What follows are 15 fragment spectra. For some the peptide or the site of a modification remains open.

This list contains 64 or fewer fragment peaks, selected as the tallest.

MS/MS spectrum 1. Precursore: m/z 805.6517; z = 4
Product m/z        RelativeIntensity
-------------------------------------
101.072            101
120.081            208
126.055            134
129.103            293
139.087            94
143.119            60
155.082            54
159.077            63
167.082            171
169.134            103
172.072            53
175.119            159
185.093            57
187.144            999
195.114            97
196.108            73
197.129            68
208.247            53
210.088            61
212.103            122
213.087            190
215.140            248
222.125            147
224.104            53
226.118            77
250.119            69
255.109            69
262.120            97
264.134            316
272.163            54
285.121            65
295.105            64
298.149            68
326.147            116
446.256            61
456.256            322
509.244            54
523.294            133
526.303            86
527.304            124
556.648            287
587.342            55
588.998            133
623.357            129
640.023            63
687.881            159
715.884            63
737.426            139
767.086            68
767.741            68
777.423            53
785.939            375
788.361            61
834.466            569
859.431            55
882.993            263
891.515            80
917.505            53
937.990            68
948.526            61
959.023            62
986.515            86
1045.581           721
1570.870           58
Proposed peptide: TLGNGTFNPDLGTS[+79.9663]PPPVSNKPGPGPIAPPSR
Confidence: 85%
Marked peaks:
120.081,F immonium
155.082,internal-PG
159.077,internal-GT
167.082,internal-PS-H2O
172.072,internal-GN
175.119,y1+
185.093,internal-PS
187.144,a2+
195.114,internal-PP
197.129,b2-H2O+
212.103,internal-NP
213.087,internal-PD
215.140,b2+
262.120,internal-FN
272.163,b3+
446.256,y9++
456.256,y4+
523.294,y11++
526.303,internal-PVSNK
556.648,y17+++
587.342,y12++
588.998,y18+++
623.357,y6-NH3+
687.881,y14++
737.426,y7+
777.423,y8-NH3+
785.939,y16++
788.361,b8-NH3+
834.466,y17++
882.993,y18++
891.515,y9+
917.505,y19-H3PO4++
948.526,y10+
1045.581,y11+
1570.870,y16+

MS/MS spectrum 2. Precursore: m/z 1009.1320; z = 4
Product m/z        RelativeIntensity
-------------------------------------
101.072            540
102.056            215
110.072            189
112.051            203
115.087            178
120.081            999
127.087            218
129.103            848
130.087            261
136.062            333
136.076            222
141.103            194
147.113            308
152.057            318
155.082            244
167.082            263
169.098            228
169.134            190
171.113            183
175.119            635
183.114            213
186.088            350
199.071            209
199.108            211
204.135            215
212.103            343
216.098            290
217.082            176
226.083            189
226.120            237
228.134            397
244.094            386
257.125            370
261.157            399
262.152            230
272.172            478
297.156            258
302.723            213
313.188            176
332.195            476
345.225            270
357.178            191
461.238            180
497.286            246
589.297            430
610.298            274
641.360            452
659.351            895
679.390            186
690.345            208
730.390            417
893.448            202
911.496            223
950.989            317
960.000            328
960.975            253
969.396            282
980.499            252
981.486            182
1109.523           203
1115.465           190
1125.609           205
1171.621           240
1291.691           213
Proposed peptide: INETDTFGPNEDGDC[+57.0215]GFEFDEDRDS[+79.9663]EEEDGAEAGGK
Confidence: 65%
Alternatives: INETDT[+79.9663]FGPNEDGDC[+57.0215]GFEFDEDRDSEEEDGAEAGGK (confidence 15%); INET[+79.9663]DTFGPNEDGDC[+57.0215]GFEFDEDRDSEEEDGAEAGGK (confidence 5%)
The doubt is over which residue is modified.
Marked peaks (top candidate):
102.056,E immonium
120.081,F immonium
129.103,y1-H2O+
130.087,y1-NH3+
147.113,y1+
186.088,internal-AGG
204.135,y2+
228.134,b2+
244.094,internal-DGA
261.157,y3+
332.195,y4+
357.178,b3+
461.238,y5+
589.297,y7+
969.396,y18-H3PO4++

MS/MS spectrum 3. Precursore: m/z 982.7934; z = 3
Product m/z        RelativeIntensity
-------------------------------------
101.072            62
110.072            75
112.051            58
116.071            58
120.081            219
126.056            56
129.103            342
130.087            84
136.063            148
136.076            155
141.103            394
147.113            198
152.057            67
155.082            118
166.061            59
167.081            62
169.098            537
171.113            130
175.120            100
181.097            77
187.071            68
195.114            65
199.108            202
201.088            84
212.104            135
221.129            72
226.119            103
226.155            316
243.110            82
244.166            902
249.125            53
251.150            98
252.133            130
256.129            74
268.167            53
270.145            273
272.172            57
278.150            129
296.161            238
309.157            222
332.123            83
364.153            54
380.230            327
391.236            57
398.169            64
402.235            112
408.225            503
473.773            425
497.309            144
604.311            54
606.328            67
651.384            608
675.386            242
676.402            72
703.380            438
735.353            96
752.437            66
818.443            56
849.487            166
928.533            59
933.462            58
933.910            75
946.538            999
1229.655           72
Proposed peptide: APTPNGENGKNQYTFDS[+79.9663]VPPTPGPGVPK
Confidence: 40%
Alternatives: APTPNGENGKNQYT[+79.9663]FDSVPPTPGPGVPK (confidence 35%); APTPNGENGKNQY[+79.9663]TFDSVPPTPGPGVPK (confidence 5%); APT[+79.9663]PNGENGKNQYTFDSVPPTPGPGVPK (confidence 5%)
The doubt is over which residue is modified.
Marked peaks (top candidate):
101.072,Q immonium
120.081,F immonium
129.103,y1-H2O+
130.087,y1-NH3+
136.076,Y immonium
141.103,a2+
147.113,y1+
155.082,internal-PG
169.098,b2+
171.113,internal-PT-CO
181.097,internal-PT-H2O
187.071,internal-GE
195.114,internal-PP
199.108,internal-PT
212.104,internal-PN
221.129,internal-TF-CO
226.155,y2-H2O+
243.110,internal-NQ
244.166,y2+
249.125,internal-TF
252.133,b3-H2O+
256.129,internal-TPG
270.145,b3+
278.150,internal-PTP-H2O
296.161,internal-PTP
309.157,internal-PGPG
364.153,internal-TFD
398.169,internal-PNGE
408.225,internal-PGPGV
473.773,y10++
497.309,y5+
651.384,y7+
752.437,y8+
849.487,y9+
928.533,y10-H2O+
946.538,y10+
1229.655,y13-H3PO4+

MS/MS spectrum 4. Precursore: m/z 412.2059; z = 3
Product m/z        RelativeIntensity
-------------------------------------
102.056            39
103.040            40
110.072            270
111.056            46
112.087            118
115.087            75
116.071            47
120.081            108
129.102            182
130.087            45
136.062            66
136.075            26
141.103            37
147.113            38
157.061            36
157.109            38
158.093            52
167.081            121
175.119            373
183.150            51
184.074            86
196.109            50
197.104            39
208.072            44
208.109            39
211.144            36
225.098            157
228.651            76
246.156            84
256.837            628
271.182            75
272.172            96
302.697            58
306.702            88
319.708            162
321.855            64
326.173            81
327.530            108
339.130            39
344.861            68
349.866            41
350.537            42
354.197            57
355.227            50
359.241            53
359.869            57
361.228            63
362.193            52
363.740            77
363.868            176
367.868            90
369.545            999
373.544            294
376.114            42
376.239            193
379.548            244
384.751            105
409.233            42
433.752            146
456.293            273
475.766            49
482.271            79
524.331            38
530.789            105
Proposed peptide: SS[+79.9663]PDRRPLAR
Confidence: 70%
Alternatives: S[+79.9663]SPDRRPLAR (confidence 30%)
The doubt is over which residue is modified.
Marked peaks (top candidate):
112.087,R-NH3 immonium
157.061,b2-H3PO4+
157.109,y1-H2O+
158.093,y1-NH3+
175.119,y1+
228.651,y4++
246.156,y2+
306.702,y5++
327.530,y8+++
359.241,y3+
376.239,y6-NH3++
379.548,precursor-H3PO4+++
384.751,y6++
433.752,y7-NH3++
456.293,y4+

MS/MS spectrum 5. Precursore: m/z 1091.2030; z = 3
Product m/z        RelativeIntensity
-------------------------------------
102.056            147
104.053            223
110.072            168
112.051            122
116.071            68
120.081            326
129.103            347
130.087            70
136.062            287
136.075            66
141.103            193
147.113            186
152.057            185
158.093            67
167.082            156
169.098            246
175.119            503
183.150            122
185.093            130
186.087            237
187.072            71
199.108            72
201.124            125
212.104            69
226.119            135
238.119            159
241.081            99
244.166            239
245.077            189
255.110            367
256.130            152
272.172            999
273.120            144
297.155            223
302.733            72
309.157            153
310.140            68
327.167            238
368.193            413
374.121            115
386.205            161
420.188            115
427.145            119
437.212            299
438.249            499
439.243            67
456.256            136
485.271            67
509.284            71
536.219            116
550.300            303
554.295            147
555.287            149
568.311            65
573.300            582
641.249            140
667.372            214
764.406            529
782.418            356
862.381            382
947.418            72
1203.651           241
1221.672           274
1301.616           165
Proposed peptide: NASIVSLPGAGAGAGTGTGAATSTPASALPSAAPS[+79.9663]PR
Confidence: 90%
Marked peaks:
141.103,internal-PA-CO
158.093,a2+
167.082,internal-PS-H2O
169.098,internal-PA
175.119,y1+
185.093,internal-PS
186.087,b2+
199.108,internal-TP
201.124,internal-SI
226.119,internal-PGA
238.119,internal-PAS-H2O
255.110,b3-H2O+
256.130,internal-PAS
272.172,y2+
273.120,b3+
327.167,internal-PASA
368.193,b4-H2O+
386.205,b4+
438.249,y4-H3PO4+
439.243,y9-H3PO4++
485.271,b5+
509.284,y5-H3PO4+
536.219,y4+
554.295,b6-H2O+
667.372,b7-H2O+
764.406,y8-H3PO4+
782.418,y17-H3PO4++
862.381,y8+
1203.651,y13-H3PO4+
1301.616,y13+

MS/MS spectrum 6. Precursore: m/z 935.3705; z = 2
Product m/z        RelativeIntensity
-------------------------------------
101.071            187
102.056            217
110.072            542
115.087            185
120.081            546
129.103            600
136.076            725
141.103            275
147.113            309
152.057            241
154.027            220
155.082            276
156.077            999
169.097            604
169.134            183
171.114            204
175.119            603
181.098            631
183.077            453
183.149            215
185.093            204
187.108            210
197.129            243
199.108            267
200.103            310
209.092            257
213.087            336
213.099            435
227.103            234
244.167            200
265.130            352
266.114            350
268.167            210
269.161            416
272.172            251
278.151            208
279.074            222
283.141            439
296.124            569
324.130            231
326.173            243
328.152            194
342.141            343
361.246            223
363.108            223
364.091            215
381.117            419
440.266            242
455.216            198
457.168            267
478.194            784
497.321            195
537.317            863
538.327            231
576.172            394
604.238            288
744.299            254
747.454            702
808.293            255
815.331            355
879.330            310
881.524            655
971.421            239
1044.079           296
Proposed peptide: QAT[+79.9663]PDLEGVAGM[+15.9949]FDEGH
Confidence: 99%
Marked peaks:
101.071,a1+
102.056,E immonium
110.072,H immonium
120.081,F immonium
156.077,y1+
183.077,b2-NH3+
200.103,b2+
213.099,y2+
283.141,b3-H3PO4+
324.130,y3-H2O+
326.173,internal-PDL
342.141,y3+
363.108,b3-H2O+
364.091,b3-NH3+
381.117,b3+
455.216,internal-PDLE
457.168,y4+
576.172,b5-NH3+
604.238,y5+
744.299,y7-CH4SO+
808.293,y7+
815.331,y8-CH4SO+
879.330,y8+
971.421,y10-CH4SO+

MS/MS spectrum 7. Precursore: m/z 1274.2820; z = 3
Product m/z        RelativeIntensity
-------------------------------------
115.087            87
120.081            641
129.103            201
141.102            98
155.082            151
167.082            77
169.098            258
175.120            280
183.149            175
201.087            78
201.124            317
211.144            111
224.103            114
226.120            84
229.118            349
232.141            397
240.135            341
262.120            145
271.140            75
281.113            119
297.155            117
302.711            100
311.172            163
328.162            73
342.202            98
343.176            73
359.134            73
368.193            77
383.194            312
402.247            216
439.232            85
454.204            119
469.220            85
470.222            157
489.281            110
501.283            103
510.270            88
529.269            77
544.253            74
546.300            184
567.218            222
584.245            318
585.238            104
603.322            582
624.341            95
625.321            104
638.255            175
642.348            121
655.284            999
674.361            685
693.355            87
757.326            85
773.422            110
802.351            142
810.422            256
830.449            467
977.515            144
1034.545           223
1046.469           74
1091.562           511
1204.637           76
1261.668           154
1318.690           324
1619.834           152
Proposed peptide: QPFNNAFGTSIFS[+79.9663]PIGDLQSPGFGGLGGFGVAGGSGLGR
Confidence: 40%
Alternatives: QPFNNAFGTS[+79.9663]IFSPIGDLQSPGFGGLGGFGVAGGSGLGR (confidence 25%); QPFNNAFGT[+79.9663]SIFSPIGDLQSPGFGGLGGFGVAGGSGLGR (confidence 15%); QPFNNAFGTSIFSPIGDLQS[+79.9663]PGFGGLGGFGVAGGSGLGR (confidence 5%)
The doubt is over which residue is modified.
Marked peaks (top candidate):
120.081,F immonium
155.082,internal-PG
175.120,y1+
183.149,internal-PI-CO
201.124,internal-SI
211.144,internal-PI
226.120,b2+
229.118,internal-DL
232.141,y2+
262.120,internal-FN
383.194,internal-PIGD
402.247,y4+
469.220,b4-H2O+
489.281,y5+
529.269,y6-NH3+
544.253,internal-PFNNA
546.300,y6+
584.245,b5-NH3+
603.322,y7+
624.341,internal-PIGDLQ
655.284,b6-NH3+
674.361,y8+
773.422,y9+
802.351,b7-NH3+
810.422,y19++
830.449,y10+
977.515,y11+
1034.545,y12+
1046.469,b10-H2O+
1091.562,y13+
1204.637,y14+
1261.668,y15+
1318.690,y16+
1619.834,y19+

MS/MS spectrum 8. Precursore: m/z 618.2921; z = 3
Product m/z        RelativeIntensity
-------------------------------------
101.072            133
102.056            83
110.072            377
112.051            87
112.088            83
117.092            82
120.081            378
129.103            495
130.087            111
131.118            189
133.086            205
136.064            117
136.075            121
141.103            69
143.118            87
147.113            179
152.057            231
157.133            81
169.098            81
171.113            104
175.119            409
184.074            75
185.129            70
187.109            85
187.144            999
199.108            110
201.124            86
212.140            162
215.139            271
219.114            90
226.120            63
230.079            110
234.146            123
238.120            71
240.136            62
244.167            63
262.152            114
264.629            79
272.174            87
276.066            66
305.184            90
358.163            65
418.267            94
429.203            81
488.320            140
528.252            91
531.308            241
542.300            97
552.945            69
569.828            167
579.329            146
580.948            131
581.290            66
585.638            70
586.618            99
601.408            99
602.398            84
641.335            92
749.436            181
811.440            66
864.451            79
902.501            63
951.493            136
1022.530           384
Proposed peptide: KT[+79.9663]S[+79.9663]SVEPPEHIISLR
Confidence: 40%
Alternatives: KTS[+79.9663]S[+79.9663]VEPPEHIISLR (confidence 25%); KT[+79.9663]SS[+79.9663]VEPPEHIISLR (confidence 25%)
The doubt is over which residue is modified.
Marked peaks (top candidate):
102.056,E immonium
110.072,H immonium
112.088,R-NH3 immonium
175.119,y1+
212.140,b2-H3PO4+
488.320,y4+
531.308,y9++
585.638,precursor-H3PO4+++
601.408,y5+

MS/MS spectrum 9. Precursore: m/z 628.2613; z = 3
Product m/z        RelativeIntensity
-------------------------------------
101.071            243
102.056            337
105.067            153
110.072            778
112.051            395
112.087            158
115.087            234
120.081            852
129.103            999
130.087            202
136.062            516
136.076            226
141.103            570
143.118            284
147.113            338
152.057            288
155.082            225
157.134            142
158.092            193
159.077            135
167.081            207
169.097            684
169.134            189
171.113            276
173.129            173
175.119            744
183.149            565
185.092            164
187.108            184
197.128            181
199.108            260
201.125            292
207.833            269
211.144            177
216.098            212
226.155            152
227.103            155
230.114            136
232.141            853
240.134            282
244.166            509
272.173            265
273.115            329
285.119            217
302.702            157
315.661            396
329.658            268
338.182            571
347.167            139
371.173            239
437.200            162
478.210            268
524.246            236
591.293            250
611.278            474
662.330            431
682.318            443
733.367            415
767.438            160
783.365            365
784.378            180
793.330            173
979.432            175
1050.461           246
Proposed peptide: HGSHGS[+79.9663]LTNETASGEYR
Confidence: 55%
Alternatives: HGS[+79.9663]HGSLTNETASGEYR (confidence 40%)
The doubt is over which residue is modified.
Marked peaks (top candidate):
102.056,E immonium
110.072,H immonium
112.087,R-NH3 immonium
136.076,Y immonium
158.092,y1-NH3+
175.119,y1+
216.098,internal-ASG
273.115,b6-H3PO4++
329.658,b7-H3PO4++
338.182,y2+
437.200,b9-H3PO4++
524.246,y4+
611.278,y5+
682.318,y6+
783.365,y7+

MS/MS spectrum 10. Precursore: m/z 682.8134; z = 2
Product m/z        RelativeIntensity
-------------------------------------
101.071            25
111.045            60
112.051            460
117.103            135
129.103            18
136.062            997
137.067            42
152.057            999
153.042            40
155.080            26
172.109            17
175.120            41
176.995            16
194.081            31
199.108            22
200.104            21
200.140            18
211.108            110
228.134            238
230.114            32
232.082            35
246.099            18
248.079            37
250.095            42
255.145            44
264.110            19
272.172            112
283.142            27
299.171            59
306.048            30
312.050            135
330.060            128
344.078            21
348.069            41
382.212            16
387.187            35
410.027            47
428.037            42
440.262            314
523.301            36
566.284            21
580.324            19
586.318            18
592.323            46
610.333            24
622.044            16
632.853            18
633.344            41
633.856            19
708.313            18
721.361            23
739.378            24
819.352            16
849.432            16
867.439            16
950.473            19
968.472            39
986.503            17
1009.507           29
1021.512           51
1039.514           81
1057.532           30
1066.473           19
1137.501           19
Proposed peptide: VQATQEST[+79.9663]PAPR
Confidence: 80%
Alternatives: VQATQES[+79.9663]TPAPR (confidence 15%)
The doubt is over which residue is modified.
Marked peaks (top candidate):
101.071,Q immonium
175.120,y1+
200.140,a2+
211.108,b2-NH3+
228.134,b2+
255.145,y2-NH3+
272.172,y2+
299.171,b3+
382.212,b4-H2O+
440.262,y4+
523.301,y5-H3PO4+
610.333,y6-H3PO4+
708.313,y6+
739.378,y7-H3PO4+
819.352,y7-H2O+
867.439,y8-H3PO4+
968.472,y9-H3PO4+
1039.514,y10-H3PO4+
1066.473,y9+
1137.501,y10+

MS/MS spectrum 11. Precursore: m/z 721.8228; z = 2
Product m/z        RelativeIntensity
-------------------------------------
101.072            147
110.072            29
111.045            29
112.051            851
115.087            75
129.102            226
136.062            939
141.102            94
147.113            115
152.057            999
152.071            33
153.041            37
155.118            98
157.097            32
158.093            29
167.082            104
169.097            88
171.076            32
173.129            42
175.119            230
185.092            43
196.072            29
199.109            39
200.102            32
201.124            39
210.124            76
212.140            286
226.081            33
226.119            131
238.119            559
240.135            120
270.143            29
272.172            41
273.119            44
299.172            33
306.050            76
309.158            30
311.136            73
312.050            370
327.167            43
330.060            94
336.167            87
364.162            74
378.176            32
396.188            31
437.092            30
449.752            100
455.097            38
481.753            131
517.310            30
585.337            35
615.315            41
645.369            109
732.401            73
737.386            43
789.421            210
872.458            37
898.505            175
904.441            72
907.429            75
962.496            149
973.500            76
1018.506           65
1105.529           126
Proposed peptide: GS[+79.9663]ISNDGSGAATGIR
Confidence: 70%
Alternatives: GSIS[+79.9663]NDGSGAATGIR (confidence 20%)
The doubt is over which residue is modified.
Marked peaks (top candidate):
158.093,y1-NH3+
175.119,y1+
240.135,b3-H3PO4+
327.167,b4-H3PO4+
517.310,y5+
645.369,y7+
732.401,y8+
789.421,y9+
904.441,y10+
1105.529,y12+

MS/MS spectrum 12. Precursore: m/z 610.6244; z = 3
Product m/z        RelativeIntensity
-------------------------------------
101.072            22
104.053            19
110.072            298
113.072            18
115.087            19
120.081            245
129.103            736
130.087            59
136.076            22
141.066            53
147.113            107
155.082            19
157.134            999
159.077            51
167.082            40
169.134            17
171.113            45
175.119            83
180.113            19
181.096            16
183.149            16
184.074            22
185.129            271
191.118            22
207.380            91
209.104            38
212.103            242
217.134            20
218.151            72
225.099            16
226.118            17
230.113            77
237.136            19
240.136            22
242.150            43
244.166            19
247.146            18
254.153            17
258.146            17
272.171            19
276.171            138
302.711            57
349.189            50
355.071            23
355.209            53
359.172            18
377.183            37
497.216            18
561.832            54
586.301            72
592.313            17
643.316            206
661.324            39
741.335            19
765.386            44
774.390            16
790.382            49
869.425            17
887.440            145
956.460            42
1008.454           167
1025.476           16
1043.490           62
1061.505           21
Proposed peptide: ALGTAFKSS[+79.9663]PFGGSSHAK
Confidence: 85%
Alternatives: ALGT[+79.9663]AFKSSPFGGSSHAK (confidence 10%)
The doubt is over which residue is modified.
Marked peaks (top candidate):
110.072,H immonium
120.081,F immonium
129.103,y1-H2O+
130.087,y1-NH3+
141.066,internal-GT-H2O
147.113,y1+
157.134,a2+
159.077,internal-GT
171.113,internal-LG
185.129,b2+
209.104,internal-HA
212.103,internal-GTA-H2O
218.151,y2+
225.099,internal-SH
230.113,internal-GTA
242.150,b3+
276.171,internal-FK
355.209,y3+
359.172,internal-PFGG
377.183,internal-GTAF
586.301,y6+
643.316,y7+
774.390,y16-H3PO4++
790.382,y8+
869.425,y9-H2O+
887.440,y9+
956.460,y10-H3PO4+
1043.490,y11-H3PO4+

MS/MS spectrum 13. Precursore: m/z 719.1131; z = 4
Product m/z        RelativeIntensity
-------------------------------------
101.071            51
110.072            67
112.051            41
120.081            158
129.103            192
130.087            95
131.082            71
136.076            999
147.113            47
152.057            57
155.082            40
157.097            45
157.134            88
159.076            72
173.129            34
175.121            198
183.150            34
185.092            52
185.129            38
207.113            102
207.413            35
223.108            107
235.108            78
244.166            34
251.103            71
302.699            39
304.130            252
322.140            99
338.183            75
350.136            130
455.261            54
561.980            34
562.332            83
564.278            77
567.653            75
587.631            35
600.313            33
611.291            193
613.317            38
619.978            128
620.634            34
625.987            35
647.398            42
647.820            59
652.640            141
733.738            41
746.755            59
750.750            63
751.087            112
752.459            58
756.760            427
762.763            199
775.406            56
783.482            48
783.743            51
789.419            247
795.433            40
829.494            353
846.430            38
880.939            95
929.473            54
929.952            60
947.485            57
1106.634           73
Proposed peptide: ASYADPGSGRSS[+79.9663]PGPLAVPSRPVTPTLR
Confidence: 65%
Alternatives: ASYADPGS[+79.9663]GRSSPGPLAVPSRPVTPTLR (confidence 10%); ASYADPGSGRS[+79.9663]SPGPLAVPSRPVTPTLR (confidence 10%)
The doubt is over which residue is modified.
Marked peaks (top candidate):
131.082,a2+
136.076,Y immonium
155.082,internal-PG
157.097,internal-PS-CO
157.134,internal-LA-CO
159.076,b2+
175.121,y1+
185.092,internal-PS
185.129,internal-LA
207.113,internal-YA-CO
223.108,internal-SY-CO
235.108,internal-YA
251.103,internal-SY
304.130,b3-H2O+
322.140,b3+
350.136,internal-YAD
562.332,y10++
647.398,y12++
752.459,y14++
783.482,y7+
789.419,y23+++
829.494,y16++
947.485,y18-H2O++
1106.634,y10-NH3+

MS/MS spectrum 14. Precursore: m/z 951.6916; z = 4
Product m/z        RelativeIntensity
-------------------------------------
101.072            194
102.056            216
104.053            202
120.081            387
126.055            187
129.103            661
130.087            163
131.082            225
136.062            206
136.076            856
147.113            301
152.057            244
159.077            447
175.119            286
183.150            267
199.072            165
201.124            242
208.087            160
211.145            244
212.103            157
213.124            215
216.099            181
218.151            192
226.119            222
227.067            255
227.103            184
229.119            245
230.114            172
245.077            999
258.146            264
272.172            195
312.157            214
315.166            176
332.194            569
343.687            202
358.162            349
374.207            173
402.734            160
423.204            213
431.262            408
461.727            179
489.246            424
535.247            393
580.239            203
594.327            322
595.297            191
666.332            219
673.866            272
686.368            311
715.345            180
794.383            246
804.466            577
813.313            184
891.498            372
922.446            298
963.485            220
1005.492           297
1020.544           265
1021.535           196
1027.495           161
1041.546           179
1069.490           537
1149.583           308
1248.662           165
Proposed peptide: SAVPPPM[+15.9949]TAAQQMPPPQS[+79.9663]PEMASGAVEESPLYVNAK
Confidence: 45%
Alternatives: SAVPPPMT[+79.9663]AAQQM[+15.9949]PPPQSPEMASGAVEESPLYVNAK (confidence 15%); SAVPPPMT[+79.9663]AAQQMPPPQSPEM[+15.9949]ASGAVEESPLYVNAK (confidence 10%); SAVPPPM[+15.9949]T[+79.9663]AAQQMPPPQSPEMASGAVEESPLYVNAK (confidence 10%)
The doubt is over which residue is modified.
Marked peaks (top candidate):
101.072,Q immonium
102.056,E immonium
104.053,M immonium
129.103,y1-H2O+
130.087,y1-NH3+
131.082,a2+
136.076,Y immonium
147.113,y1+
159.077,b2+
201.124,y2-NH3+
216.099,internal-ASG
218.151,y2+
258.146,b3+
315.166,y3-NH3+
332.194,y3+
358.162,internal-VEE
374.207,internal-PLY
402.734,y7++
431.262,y4+
594.327,y5+
804.466,y7+
891.498,y8+
1020.544,y9+
1149.583,y10+
1248.662,y11+

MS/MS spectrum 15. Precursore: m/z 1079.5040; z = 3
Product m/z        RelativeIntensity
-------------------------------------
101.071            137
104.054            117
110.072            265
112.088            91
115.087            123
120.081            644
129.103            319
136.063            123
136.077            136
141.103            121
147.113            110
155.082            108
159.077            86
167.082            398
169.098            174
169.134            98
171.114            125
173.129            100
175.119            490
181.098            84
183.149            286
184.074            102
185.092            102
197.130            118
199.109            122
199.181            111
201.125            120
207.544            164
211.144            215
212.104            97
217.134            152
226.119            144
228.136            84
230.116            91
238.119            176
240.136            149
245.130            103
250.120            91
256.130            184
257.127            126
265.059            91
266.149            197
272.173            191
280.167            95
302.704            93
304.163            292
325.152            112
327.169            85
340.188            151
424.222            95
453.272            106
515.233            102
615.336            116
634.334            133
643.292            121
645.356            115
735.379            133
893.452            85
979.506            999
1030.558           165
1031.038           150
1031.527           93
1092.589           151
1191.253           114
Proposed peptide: MFSGIGTGVGAMS[+79.9663]PIPTGM[+15.9949]QQLPFTGASLMR
Confidence: 30%
Alternatives: MFSGIGTGVGAM[+15.9949]S[+79.9663]PIPTGMQQLPFTGASLMR (confidence 15%); M[+15.9949]FS[+79.9663]GIGTGVGAMSPIPTGMQQLPFTGASLMR (confidence 5%)
The doubt is over which residue is modified.
Marked peaks (top candidate):
101.071,Q immonium
104.054,M immonium
112.088,R-NH3 immonium
120.081,F immonium
175.119,y1+
228.136,internal-GIG
238.119,internal-PTG-H2O
245.130,y4-NH3++
256.130,internal-PTG
634.334,y6+
735.379,y7+
979.506,y9+
1092.589,y10+

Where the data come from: Organism(s): Neurospora crassa. Cleavage enzyme: trypsin. Spectra were acquired on Q Exactive.